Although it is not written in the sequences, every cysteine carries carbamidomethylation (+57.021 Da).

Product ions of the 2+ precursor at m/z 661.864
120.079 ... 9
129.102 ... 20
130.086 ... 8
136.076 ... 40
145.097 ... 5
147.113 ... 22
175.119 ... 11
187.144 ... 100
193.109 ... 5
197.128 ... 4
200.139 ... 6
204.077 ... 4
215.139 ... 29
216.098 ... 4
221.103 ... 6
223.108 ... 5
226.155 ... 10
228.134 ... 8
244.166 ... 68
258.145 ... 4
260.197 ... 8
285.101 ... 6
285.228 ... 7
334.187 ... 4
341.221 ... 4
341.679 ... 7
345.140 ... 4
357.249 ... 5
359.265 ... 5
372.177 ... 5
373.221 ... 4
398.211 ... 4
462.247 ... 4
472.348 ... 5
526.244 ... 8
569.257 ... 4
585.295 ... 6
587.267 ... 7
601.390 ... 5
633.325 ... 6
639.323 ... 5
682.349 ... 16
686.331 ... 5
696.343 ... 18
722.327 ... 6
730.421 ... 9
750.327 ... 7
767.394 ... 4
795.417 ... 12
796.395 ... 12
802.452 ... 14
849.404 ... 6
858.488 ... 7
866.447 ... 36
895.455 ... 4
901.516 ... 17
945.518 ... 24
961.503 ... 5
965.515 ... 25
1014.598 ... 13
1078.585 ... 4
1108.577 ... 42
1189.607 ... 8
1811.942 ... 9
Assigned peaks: 147.113 (y1), 260.197 (y2), 359.265 (y3), 472.348 (y4), 601.390 (y5), 730.421 (y6), 858.488 (y7), 945.518 (y8), 1108.577 (y9), 215.139 (b2), 722.327 (b6), 129.102 (y1-H2O), 130.086 (y1-NH3), 197.128 (b2-H2O), 187.144 (a2), 216.098 (int(SQ)), 345.140 (int(SQE)), 372.177 (int(EEL)), 136.076 (Y immonium)
Match: TIYSQEELVLK
Confidence: very strong, 99%
Molecular formula: C60H99N13O20 | Matched intensity: 44% | Neutral mass: 1321.713 Da
Probably mixed in: HM[+15.9949]LQLGVAVIPK, charge 2, m/z 661.39; its peaks: 244.166 (y2), 285.101 (b2), 357.249 (y3), 526.244 (b4), 639.323 (b5), 696.343 (b6), 795.417 (b7), 866.447 (b8), 965.515 (b9)

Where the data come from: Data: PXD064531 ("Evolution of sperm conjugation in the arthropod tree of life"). Experimental condition: organism: Cuerna striata; material: spermatostyles (pooled from several males); extract: SDS-PAGE gel slice, in-gel tryptic digest; fraction: gel slice 2. The proteins were cleaved with trypsin. MS/MS acquired on Orbitrap Fusion Lumos.